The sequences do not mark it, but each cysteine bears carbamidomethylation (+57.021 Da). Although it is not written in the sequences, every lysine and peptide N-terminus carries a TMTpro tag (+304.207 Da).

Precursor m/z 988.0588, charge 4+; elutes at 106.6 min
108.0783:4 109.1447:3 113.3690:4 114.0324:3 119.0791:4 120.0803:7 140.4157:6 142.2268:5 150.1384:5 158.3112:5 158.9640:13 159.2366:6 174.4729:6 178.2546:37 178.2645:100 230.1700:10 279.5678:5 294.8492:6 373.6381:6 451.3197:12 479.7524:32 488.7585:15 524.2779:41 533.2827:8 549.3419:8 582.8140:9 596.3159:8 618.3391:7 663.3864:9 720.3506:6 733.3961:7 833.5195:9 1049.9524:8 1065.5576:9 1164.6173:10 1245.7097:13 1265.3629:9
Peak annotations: {"y4": 833.5195, "y8": 1245.7097, "b2": 549.3419, "b3": 663.3864, "b7": 1065.5576, "b8": 1164.6173}
Top candidate: LMNETTAVALAYGIYKQDLPSLDEKPR
Reliability: 60%
Measured neutral mass: 3948.206 Da

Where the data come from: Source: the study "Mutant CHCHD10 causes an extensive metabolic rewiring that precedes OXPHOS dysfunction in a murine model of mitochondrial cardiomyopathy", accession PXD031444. In terms of species, the sample is from Mus musculus. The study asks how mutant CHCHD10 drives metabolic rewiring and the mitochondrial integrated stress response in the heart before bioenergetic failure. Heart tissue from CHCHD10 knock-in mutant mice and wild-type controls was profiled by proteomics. Digest: trypsin. MS/MS on Orbitrap Fusion Lumos, fragmentation by HCD.